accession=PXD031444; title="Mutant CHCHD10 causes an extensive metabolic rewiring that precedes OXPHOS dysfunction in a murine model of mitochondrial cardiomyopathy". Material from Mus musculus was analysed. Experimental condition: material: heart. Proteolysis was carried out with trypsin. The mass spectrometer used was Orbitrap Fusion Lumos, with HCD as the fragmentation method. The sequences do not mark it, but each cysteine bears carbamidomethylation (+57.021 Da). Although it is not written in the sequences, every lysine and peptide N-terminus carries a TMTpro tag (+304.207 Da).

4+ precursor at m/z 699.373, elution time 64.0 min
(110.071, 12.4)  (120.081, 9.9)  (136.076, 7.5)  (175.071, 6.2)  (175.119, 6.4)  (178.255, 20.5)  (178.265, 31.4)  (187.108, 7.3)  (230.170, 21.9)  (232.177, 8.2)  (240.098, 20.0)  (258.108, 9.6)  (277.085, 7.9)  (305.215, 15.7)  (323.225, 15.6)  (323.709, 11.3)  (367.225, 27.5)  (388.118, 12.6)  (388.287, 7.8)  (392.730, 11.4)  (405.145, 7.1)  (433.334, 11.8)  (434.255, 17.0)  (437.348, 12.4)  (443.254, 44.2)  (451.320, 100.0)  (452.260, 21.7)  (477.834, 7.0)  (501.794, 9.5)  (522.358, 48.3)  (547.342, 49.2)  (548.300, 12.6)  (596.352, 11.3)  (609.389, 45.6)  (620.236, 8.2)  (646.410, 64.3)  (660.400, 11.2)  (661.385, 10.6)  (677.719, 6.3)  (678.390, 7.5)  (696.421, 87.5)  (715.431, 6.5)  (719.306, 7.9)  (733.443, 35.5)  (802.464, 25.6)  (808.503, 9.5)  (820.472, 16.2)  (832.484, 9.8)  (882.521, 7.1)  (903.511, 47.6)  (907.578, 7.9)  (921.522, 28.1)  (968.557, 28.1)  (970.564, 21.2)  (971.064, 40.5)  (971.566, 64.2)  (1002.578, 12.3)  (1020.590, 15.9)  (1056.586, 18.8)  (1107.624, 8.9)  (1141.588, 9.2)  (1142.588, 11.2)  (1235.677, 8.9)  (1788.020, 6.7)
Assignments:
- y1, 451.320
- y2, 522.358
- y3, 609.389
- y4, 696.421
- y6, 882.521
- y8, 1056.586
- b1, 434.255
- b2, 547.342
- b3, 646.410
- b4, 733.443
- b5, 820.472
- b6, 921.522
- b7, 1020.590
- b8, 1107.624
- b10, 1235.677
- b4-H2O, 715.431
- b5-H2O, 802.464
- b6-H2O, 903.511
- b7-H2O, 1002.578
- SS internal, 175.071
- VS internal, 187.108
- QE-H2O internal, 240.098
- QE internal, 258.108
- EM(ox) internal, 277.085
- QEM(ox) internal, 405.145
- cleaved tag, 305.215
Proposed peptides: {"ELVSSTVSGAQEM(ox)VSSSVSSAK": "99%"}
Modifications: oxidation on M13 | Matched intensity: 55% | Protein match: Perilipin-3 (Plin3, Q9DBG5) | Species: Mus musculus | Measured neutral mass: 2793.463 Da